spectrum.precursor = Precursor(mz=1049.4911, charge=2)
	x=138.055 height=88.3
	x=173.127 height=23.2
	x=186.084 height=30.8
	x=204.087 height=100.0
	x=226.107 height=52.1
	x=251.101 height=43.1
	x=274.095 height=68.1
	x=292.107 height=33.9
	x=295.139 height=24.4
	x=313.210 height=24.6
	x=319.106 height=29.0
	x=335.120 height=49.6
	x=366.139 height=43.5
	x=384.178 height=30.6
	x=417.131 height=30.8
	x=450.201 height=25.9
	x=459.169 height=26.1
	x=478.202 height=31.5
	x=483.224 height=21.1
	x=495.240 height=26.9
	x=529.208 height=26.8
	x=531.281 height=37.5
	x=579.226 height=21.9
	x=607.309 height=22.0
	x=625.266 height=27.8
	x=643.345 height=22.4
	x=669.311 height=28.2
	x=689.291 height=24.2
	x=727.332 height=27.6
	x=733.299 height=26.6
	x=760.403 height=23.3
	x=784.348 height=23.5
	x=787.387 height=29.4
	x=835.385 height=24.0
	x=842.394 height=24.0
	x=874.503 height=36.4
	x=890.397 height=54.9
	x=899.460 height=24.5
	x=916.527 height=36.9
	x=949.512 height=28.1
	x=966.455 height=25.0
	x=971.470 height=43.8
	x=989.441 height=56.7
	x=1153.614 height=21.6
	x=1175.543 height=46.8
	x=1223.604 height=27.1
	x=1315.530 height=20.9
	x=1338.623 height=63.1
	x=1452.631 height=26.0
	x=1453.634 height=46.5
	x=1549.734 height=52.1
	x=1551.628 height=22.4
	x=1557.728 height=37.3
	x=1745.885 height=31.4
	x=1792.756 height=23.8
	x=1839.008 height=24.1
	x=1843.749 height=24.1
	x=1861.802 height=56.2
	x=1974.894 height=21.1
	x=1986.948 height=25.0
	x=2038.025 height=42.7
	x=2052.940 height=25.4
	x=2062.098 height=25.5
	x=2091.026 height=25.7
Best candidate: DPAGHFHQVWYDNPQSIS
Confidence: highly likely
Mods: none | Precursor error: +16.0 ppm | Intensity explained: 28% | Backbone bonds with an ion: 9 of 17 | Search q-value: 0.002
Interpreted peaks: 1338.623 b11, 989.441 b9, 1861.802 b16-H2O, 890.397 b8, 1175.543 b10, 1453.634 b12, 971.470 b9-H2O, 531.281 y5, 478.202 b5, 625.266 b6, 727.332 b12(2+), 495.240 b9(2+), 1792.756 b15, 784.348 b13(2+), 579.226 internal WYDN, 1974.894 b17-H2O

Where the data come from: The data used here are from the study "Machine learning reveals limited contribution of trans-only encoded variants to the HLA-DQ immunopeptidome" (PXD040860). This one is from Homo sapiens. The sample: run type: fraction series; strain: IHW09004; material: HLA-homozygous B lymphoblastoid cells; medium: RPMI with 15% fetal bovine serum and sodium pyruvate; extract: HLA-DQ-bound peptides (SPVL3 antibody affinity eluate); fraction: RP-HPLC fraction 21. The analysis was done without digesting the sample with a protease. Analysis was carried out on TripleTOF 5600.